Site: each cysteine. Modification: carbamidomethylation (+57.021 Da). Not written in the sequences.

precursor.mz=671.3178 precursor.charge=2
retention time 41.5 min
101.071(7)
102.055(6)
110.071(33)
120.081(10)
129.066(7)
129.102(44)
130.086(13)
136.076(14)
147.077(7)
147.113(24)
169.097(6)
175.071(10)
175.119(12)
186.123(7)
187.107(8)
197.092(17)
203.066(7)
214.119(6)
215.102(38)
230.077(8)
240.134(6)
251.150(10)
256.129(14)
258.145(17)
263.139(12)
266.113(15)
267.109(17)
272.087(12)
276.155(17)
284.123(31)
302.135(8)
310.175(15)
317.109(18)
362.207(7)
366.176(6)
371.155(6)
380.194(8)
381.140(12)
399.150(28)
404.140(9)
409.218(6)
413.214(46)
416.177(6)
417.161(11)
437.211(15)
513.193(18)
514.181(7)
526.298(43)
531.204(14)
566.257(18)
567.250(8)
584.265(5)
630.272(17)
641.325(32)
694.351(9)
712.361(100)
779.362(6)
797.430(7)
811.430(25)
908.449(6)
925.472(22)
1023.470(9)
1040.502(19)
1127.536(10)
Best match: (+27.99)-VSSDNVADLHEK
Posterior probability: 0.90
Monoisotopic mass: 1340.6208 Da; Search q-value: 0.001; Source protein: Proteasome subunit beta type-5 (PSMB5, P28074); Observed mass: 1340.621 Da; Stretches of unproven order: V1-S2
Ions assigned: 102.055 is imm(E); 110.071 is imm(H); 129.102 is y1-H2O; 130.086 is y1-NH3; 147.077 is SS-CO internal; 147.113 is y1; 175.071 is SS internal; 186.123 is NV-CO internal; 187.107 is a2; 197.092 is b2-H2O; 203.066 is SD internal; 214.119 is NV internal; 215.102 is b2; 230.077 is DN internal; 251.150 is LH internal; 258.145 is y2-H2O; 267.109 is HE internal; 276.155 is y2; 284.123 is b3-H2O; 302.135 is b3; 317.109 is SDN internal; 366.176 is DLH internal; 380.194 is LHE internal; 399.150 is b4-H2O; 404.140 is SSDN internal; 413.214 is y3; 416.177 is SDNV internal; 417.161 is b4; 437.211 is ADLH internal; 513.193 is b5-H2O; 514.181 is b5-NH3; 526.298 is y4; 531.204 is b5; 630.272 is b6; 641.325 is y5; 694.351 is y6-H2O; 712.361 is y6; 811.430 is y7; 908.449 is y8-NH3; 925.472 is y8; 1023.470 is y9-NH3; 1040.502 is y9; 1127.536 is y10

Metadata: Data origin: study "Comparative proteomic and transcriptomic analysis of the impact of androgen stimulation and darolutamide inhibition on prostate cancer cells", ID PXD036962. The sample was sourced from Homo sapiens. The sample: strain: VCaP; material: prostate cancer cell line. Protease used: trypsin. Peptides were fragmented with HCD and the spectra were recorded on Q Exactive Plus.